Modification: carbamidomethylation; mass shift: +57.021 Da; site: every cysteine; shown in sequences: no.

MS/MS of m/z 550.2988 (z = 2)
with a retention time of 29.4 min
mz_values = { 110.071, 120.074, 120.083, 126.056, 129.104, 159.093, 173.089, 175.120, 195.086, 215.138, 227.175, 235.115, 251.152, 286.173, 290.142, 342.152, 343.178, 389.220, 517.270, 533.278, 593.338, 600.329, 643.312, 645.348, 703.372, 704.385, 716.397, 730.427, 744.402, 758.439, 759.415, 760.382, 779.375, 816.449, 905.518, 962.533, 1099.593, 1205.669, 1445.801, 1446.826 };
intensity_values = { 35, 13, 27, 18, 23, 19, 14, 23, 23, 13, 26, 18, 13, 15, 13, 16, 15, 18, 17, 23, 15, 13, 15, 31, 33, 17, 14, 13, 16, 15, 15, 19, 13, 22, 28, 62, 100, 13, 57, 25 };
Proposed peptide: HGFLIIEDR, 0.99
Monoisotopic mass: 1098.5822 Da; Mass error: +0.8 ppm; Bond coverage: 6 of 8; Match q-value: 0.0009; Stretches of unproven order: I5-E7
Peaks accounted for: 110.071 imm(H), 120.083 imm(F), 175.120 y1, 195.086 b2, 290.142 y2, 342.152 b3, 645.348 y5, 758.439 y6, 905.518 y7, 962.533 y8

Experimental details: The sample material stems from Schistosoma haematobium. Digestion protease: trypsin. Data acquired on TripleTOF 5600.